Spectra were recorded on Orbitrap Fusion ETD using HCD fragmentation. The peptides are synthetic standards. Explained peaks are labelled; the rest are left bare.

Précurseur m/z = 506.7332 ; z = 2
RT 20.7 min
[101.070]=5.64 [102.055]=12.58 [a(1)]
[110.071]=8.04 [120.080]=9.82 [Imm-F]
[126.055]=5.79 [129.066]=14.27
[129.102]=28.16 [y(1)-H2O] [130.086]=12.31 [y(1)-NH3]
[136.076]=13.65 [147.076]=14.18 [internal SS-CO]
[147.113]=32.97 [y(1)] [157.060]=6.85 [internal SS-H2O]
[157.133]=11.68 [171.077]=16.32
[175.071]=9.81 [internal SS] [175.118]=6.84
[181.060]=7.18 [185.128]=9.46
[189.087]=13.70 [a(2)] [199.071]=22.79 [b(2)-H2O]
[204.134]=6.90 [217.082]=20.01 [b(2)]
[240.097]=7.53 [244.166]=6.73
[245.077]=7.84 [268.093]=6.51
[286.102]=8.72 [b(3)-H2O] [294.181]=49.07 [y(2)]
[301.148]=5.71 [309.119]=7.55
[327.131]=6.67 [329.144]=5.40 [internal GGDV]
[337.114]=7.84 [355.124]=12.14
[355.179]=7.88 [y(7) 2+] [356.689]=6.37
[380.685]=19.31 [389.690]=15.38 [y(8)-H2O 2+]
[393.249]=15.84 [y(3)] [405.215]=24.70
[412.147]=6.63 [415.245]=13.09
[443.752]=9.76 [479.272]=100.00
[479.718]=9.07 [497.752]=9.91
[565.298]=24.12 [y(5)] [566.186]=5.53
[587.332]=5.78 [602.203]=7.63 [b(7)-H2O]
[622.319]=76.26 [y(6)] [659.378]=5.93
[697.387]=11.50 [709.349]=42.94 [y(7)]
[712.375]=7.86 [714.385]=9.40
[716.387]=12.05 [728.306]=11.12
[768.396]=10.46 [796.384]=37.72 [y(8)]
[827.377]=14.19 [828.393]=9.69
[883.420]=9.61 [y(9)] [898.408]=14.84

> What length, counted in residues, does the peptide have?
Number of residues: 10.

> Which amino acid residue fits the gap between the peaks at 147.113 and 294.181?
The gap comes to 147.068. The residue that fits is phenylalanine (F), residue mass 147.068.

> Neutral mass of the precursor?
1011.452 Da, calculated as (m/z − 1.00728) × 2.

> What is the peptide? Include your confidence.
ESSSGGDVFK
Certainty: 0.99
Not ruled out: none found

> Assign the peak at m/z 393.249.
The peak at m/z 393.249 is the ion y(3), which here means the last 3 residues (VFK), charge 1+.

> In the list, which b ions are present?
b2.